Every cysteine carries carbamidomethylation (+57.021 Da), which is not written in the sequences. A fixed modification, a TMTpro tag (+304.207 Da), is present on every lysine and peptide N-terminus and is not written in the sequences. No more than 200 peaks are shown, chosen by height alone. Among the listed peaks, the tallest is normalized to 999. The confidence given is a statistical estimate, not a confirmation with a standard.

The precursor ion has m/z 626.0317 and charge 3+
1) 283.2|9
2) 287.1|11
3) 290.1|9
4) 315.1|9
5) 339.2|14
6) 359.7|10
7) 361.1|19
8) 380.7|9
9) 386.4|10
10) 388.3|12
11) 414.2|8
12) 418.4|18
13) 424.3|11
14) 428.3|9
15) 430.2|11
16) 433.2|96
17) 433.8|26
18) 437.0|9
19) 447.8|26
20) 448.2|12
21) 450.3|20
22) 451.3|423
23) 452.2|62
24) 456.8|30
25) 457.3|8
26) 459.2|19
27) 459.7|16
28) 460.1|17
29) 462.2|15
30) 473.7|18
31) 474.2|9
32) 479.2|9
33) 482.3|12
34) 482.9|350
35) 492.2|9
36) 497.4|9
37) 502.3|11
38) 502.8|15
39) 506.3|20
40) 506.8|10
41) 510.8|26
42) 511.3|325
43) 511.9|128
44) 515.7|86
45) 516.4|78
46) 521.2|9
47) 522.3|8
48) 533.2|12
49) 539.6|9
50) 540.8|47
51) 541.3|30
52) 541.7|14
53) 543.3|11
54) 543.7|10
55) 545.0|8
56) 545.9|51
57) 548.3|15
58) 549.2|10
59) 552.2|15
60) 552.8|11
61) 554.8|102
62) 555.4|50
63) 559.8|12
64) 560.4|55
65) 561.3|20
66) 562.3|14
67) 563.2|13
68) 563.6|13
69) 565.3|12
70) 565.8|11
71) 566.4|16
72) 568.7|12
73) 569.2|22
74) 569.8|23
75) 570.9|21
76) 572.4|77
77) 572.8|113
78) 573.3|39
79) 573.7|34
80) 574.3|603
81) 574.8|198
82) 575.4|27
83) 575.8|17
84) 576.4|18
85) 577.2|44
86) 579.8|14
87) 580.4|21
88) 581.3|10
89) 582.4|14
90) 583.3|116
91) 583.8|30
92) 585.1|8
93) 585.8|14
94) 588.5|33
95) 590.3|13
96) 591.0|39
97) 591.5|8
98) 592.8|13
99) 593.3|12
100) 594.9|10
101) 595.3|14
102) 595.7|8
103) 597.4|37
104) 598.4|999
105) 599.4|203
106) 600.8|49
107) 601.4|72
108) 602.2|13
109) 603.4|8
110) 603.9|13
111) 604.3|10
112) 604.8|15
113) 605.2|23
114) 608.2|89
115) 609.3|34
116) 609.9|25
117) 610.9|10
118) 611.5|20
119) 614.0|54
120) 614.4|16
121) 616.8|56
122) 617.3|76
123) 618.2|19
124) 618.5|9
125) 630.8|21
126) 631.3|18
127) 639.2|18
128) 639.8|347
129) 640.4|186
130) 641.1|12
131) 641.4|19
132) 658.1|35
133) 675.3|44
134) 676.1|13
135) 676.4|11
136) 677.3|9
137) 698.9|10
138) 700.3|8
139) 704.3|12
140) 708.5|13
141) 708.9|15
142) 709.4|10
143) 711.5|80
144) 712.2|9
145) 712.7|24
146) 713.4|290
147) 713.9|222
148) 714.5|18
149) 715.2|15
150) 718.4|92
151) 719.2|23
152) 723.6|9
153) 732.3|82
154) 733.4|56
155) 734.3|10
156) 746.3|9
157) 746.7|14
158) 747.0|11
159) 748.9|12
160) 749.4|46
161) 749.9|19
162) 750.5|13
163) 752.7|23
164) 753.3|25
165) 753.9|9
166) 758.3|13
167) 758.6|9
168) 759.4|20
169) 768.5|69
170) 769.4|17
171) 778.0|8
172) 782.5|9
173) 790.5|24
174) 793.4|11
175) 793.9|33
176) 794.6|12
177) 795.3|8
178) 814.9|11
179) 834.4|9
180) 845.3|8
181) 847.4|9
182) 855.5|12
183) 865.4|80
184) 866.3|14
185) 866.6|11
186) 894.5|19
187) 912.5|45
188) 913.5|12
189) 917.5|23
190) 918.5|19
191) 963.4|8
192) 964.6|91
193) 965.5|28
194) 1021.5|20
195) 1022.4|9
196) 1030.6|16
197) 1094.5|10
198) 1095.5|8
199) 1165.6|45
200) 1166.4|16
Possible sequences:
  GAEGVFVGSGIFK (prob. 99%)
Modifications: only the fixed ones
Elemental formula: C75[13C]14H140N16[15N]4O23
Theoretical neutral mass: 1875.0751 Da
Mass error: -1.0 ppm
Share of listed intensity explained: 52%
Cleavages seen: 8 of 12
Protein's organism: Streptomyces formicae
Measured neutral mass: 1875.073 Da
Order not fixed by the main ion series: G1-V5
Annotated peaks: 451.3 y1, 598.4 y2, 711.5 y3, 768.5 y4, 912.5 y6, 456.8 y6++, 718.4 b5, 865.4 b6, 964.6 b7, 482.9 b7++, 511.3 b8++, 554.8 b9++, 1165.6 b10, 583.3 b10++, 639.8 b11++, 713.4 b12++, 574.3 b10-H2O++, 433.2 b2 or b6++, 452.2 y1 13C, 599.4 y2 13C, 719.2 b5 13C, 769.4 y4 13C, 866.3 b6 13C, 913.5 y6 13C, 965.5 b7 13C

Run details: The sample was obtained from Streptomyces formicae. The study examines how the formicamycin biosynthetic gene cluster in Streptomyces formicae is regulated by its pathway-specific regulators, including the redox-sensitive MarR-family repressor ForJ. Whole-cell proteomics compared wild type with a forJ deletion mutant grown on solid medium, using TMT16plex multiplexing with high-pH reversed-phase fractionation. Conditions of this sample: material: whole-cell biomass; medium: SFM agar; time: 5 days growth. Cleavage enzyme: trypsin. Recorded with CID fragmentation (instrument: Orbitrap Eclipse). Fragment m/z values are accurate only to about 0.5.